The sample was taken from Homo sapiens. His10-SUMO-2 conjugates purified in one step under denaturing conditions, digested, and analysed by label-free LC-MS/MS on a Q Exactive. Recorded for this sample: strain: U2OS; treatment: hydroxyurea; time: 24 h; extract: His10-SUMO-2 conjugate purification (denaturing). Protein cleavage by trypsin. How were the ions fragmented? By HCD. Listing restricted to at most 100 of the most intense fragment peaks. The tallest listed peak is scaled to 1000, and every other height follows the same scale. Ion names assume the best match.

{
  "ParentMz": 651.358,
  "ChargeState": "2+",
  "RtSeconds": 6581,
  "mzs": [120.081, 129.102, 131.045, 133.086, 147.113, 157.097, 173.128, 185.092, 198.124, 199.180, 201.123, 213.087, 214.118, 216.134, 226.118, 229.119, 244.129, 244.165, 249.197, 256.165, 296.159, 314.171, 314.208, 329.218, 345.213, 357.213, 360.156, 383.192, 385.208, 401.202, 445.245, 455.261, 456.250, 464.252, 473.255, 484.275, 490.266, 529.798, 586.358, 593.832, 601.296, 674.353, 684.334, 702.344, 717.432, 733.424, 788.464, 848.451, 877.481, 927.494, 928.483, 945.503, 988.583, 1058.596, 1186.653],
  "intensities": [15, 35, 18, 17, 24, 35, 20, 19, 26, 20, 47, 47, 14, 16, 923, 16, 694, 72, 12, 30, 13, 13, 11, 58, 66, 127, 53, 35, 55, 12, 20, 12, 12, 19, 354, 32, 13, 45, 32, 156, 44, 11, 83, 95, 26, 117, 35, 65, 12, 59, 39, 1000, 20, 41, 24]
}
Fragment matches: 147.11 -> y1, 244.17 -> y2, 345.21 -> y3, 586.36 -> y5, 733.42 -> y6, 848.45 -> y7, 945.50 -> y8, 473.26 -> y8^2, 1058.60 -> y9, 529.80 -> y9^2, 131.05 -> b1, 244.13 -> b2, 357.21 -> b3, 129.10 -> y1-H2O, 455.26 -> y4-H2O, 456.25 -> y4-NH3, 927.49 -> y8-H2O, 928.48 -> y8-NH3, 464.25 -> y8-H2O^2, 226.12 -> b2-H2O, 216.13 -> a2, 329.22 -> a3, 185.09 -> int. PD-CO, 213.09 -> int. PD, 360.16 -> int. PDF, 490.27 -> int. FLQT, 601.30 -> int. PDFLQ, 702.34 -> int. PDFLQT, 120.08 -> imm F
Possible sequences: {"[Carbamyl]-SLLPDFLQTPK": 0.99}
Matched intensity: 84% | Backbone bonds with an ion: 9 of 10 | Source protein: RecQ-like DNA helicase BLM (BLM, P54132) | Protein's organism: Homo sapiens